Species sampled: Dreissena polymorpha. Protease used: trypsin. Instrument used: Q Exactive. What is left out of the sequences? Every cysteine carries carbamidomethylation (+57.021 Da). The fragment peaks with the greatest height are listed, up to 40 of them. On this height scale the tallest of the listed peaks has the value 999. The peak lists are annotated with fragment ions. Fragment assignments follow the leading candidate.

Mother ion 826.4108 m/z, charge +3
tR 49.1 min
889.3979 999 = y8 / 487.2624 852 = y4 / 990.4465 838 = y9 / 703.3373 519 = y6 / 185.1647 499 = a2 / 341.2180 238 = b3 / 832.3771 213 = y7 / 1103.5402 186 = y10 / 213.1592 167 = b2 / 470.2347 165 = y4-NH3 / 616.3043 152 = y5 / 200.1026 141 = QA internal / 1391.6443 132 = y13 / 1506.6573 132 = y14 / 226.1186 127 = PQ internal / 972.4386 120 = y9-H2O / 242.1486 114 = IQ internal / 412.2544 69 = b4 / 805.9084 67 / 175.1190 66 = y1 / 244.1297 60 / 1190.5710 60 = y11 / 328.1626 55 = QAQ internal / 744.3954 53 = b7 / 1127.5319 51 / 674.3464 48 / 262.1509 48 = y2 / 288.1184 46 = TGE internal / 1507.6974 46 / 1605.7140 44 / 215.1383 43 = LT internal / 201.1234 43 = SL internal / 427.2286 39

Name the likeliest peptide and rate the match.
VIQAQGFKVDNSSLTGESEPQSR (99%)

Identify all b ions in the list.
b2, b3, b4 and b7.